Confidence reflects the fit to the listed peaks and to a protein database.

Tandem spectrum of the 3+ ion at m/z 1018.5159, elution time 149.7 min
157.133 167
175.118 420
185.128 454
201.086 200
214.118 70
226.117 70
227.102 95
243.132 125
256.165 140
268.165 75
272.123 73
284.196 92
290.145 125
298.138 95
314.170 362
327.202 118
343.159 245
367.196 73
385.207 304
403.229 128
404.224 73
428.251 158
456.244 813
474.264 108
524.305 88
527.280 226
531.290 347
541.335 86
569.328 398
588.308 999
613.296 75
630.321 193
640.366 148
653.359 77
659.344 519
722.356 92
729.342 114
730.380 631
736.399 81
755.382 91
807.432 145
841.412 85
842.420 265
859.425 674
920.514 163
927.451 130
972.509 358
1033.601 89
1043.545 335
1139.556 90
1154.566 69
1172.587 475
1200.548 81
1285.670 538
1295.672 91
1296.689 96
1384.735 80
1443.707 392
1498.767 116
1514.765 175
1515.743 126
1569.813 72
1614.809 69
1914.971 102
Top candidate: AEIAAIADSPEAPTFANVIEALEAAGGALDR
ID confidence: 99%
Calculated mass: 3052.5353 Da
Precursor error: -3.1 ppm
Intensity explained: 77%
Bonds covered: 23 of 30
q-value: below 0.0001
Taxon: Ruegeria pomeroyi
Measured neutral mass: 3052.526 Da
Residues whose order the peaks leave open: A1-E2, D8-S9, P10-A12, P13-F15, A16-N17
Explained peaks: 157.133 internal IA-CO, 175.118 y_1+, 185.128 internal IA, 201.086 b_2+, 214.118 internal NV, 227.102 internal PE, 243.132 internal EI, 256.165 internal IAA, 272.123 internal EAA, 290.145 y_2+, 298.138 internal PEA, 314.170 b_3+, 327.202 internal NVI, 367.196 b_4-H2O+, 385.207 b_4+, 403.229 y_3+, 428.251 a_5+, 456.244 b_5+, 474.264 y_4+, 531.290 y_5+, 541.335 a_6+, 569.328 b_6+, 588.308 y_6+, 630.321 internal PTFANV, 640.366 b_7+, 659.344 y_7+, 730.380 y_8+, 841.412 y_9-H2O+, 842.420 b_9+, 859.425 y_9+, 972.509 y_10+, 1043.545 y_11+, 1139.556 b_12+, 1154.566 y_12-H2O+, 1172.587 y_12+, 1285.670 y_13+, 1384.735 y_14+, 1569.813 y_16+, 1914.971 y_19+

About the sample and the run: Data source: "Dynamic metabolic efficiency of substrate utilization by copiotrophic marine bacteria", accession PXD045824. The study covers Alteromonas macleodii and Ruegeria pomeroyi DSS-3. Sample details: strain: DSS-3; material: cells; medium: glucose + acetate. Protein cleavage by trypsin. Spectrometer: Orbitrap Fusion.